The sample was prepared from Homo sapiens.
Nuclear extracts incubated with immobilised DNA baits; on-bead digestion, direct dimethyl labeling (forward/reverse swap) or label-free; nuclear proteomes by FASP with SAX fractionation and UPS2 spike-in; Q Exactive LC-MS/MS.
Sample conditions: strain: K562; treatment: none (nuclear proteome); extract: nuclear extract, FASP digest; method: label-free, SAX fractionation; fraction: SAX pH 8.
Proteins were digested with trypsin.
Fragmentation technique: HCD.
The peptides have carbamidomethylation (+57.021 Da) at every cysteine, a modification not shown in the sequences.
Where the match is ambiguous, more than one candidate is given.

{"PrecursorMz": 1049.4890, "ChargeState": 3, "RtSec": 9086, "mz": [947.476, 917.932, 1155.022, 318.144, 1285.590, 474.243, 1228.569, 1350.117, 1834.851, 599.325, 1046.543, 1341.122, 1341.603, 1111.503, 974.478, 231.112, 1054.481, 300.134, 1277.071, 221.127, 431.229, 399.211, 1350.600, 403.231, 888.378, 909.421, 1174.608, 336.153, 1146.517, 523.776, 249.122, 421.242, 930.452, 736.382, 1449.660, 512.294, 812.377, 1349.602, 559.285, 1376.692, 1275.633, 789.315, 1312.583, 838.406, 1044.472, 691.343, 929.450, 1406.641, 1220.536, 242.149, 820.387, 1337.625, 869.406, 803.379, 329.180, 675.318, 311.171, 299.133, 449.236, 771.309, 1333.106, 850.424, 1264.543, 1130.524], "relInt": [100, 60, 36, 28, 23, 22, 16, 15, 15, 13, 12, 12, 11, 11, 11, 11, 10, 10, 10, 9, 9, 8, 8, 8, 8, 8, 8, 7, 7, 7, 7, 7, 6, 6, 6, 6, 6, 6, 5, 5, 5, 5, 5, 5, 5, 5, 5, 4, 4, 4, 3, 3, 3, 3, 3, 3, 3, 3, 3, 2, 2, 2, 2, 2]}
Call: FTSLQNFSNCLPNSCTTQVPNHSLSHR
Confidence: confident, 99%
Modified residues: only the fixed ones
Error: -0.2 ppm
From protein: Cell division cycle protein 27 homolog (CDC27, P30260)
Species: Homo sapiens
Order not shown by the fragments: F1-T2, S14-C15, S25-R27
Peak identities: 399.211 -> y3 | 512.294 -> y4 | 599.325 -> y5 | 736.382 -> y6 | 850.424 -> y7 | 947.476 -> y8 | 474.243 -> y8 2+ | 1046.543 -> y9 | 523.776 -> y9 2+ | 1174.608 -> y10 | 1275.633 -> y11 | 1376.692 -> y12 | 812.377 -> y14 2+ | 869.406 -> y15 2+ | 1834.851 -> y16 | 917.932 -> y16 2+ | 974.478 -> y17 2+ | 1054.481 -> y18 2+ | 1111.503 -> y19 2+ | 1155.022 -> y20 2+ | 1228.569 -> y21 2+ | 1285.590 -> y22 2+ | 1349.602 -> y23 2+ | 1449.660 -> y25 2+ | 249.122 -> b2 | 336.153 -> b3 | 449.236 -> b4 | 691.343 -> b6 | 838.406 -> b7 | 1312.583 -> b11 | 930.452 -> y8-NH3 | 803.379 -> y14-H2O 2+ | 909.421 -> y16-NH3 2+ | 1146.517 -> y20-NH3 2+ | 1277.071 -> y22-NH3 2+ | 1341.122 -> y23-NH3 2+ | 231.112 -> b2-H2O | 318.144 -> b3-H2O | 431.229 -> b4-H2O | 559.285 -> b5-H2O | 820.387 -> b7-H2O | 221.127 -> a2 | 421.242 -> a4 | 242.149 -> internal LQ | 299.133 -> internal PNS | 311.171 -> internal VPN | 329.180 -> internal SLQ